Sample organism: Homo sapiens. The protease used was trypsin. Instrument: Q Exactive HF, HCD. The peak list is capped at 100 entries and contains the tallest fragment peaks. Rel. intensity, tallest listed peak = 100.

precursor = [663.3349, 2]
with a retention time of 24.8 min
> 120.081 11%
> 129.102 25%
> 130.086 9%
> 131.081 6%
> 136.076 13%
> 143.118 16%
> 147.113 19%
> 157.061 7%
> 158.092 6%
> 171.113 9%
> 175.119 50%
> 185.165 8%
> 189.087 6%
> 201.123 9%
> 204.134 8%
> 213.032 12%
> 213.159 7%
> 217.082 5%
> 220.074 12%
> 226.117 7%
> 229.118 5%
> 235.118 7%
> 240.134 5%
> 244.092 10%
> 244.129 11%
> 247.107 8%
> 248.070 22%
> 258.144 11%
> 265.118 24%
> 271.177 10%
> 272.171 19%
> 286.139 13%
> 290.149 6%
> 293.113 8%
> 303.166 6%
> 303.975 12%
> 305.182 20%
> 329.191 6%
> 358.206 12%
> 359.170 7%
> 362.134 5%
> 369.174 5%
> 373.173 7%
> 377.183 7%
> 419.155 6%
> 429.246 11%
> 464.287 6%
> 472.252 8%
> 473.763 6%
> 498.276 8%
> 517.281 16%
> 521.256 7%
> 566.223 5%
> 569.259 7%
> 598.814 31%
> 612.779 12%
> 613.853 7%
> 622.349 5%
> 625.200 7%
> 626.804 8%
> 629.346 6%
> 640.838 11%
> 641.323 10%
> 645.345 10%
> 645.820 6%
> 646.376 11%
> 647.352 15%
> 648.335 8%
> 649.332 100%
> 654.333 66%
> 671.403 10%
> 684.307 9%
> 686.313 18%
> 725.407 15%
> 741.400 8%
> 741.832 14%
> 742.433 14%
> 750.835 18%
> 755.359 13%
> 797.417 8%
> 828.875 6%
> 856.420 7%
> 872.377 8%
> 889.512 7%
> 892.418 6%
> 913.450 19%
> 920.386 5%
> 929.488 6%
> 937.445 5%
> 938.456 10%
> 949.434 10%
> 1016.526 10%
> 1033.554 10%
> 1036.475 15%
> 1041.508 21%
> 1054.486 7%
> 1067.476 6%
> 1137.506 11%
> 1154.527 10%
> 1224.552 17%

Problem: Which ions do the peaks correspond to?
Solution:
  175.119 y1
  272.171 y2
  671.403 y6
  742.433 y7
  889.512 y8
  473.763 y9^2
  1033.554 y10
  517.281 y10^2
  598.814 y11^2
  293.113 b2
  1054.486 b10
  158.092 y1-NH3
  498.276 y4-NH3
  725.407 y7-NH3
  929.488 y9-NH3
  1016.526 y10-NH3
  362.134 b3-H2O
  419.155 b4-H2O
  566.223 b5-H2O
  1036.475 b10-H2O
  265.118 a2
  654.333 parent-H2O^2
  226.117 internal GVS-H2O
  244.129 internal GVS
  120.081 immonium F
  136.076 immonium Y

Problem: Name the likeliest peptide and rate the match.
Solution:
#1 EYSGFAGVSRPR (confident, 99%)
Likely also present: SC(cam)SGVEFSTSGHAYTDTGK [z=3] - y1 147.113, y2 204.134, b2 248.070, y3 305.182, y5 521.256, y7 755.359, y8 892.418, y9 949.434, y12 1224.552